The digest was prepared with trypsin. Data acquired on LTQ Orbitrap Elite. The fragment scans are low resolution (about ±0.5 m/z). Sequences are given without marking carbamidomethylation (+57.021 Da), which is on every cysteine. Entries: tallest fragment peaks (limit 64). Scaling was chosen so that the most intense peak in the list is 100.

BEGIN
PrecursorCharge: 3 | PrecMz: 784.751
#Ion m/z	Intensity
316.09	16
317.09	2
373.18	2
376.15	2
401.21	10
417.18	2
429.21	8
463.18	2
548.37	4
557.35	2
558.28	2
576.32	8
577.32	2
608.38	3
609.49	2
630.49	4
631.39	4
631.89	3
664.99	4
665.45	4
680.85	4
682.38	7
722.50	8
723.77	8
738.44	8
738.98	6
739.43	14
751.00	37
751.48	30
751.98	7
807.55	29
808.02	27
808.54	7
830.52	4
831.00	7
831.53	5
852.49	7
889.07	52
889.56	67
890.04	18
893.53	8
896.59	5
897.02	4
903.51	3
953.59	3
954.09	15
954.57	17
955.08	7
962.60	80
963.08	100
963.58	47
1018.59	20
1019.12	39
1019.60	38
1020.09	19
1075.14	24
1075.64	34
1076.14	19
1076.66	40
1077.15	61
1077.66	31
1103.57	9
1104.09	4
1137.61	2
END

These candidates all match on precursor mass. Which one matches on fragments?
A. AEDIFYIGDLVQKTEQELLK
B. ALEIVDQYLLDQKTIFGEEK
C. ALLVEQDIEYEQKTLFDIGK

Answer: A, AEDIFYIGDLVQKTEQELLK.

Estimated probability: 0.99
Annotated peaks: 962.60: y16^2 | 889.07: y15^2 | 1076.66: y18^2 | 1019.12: y17^2 | 751.00: y13^2 | 807.55: y14^2 | 316.09: b3 | 739.43: b6 | 401.21: a4 | 1103.57: b19^2 | 722.50: y12^2 | 576.32: b5 | 429.21: b4 | 852.49: b7 | 630.49: y5 | 664.99: y11^2 | 608.38: y10^2 | 577.32: b5 iso1 | 1137.61: b10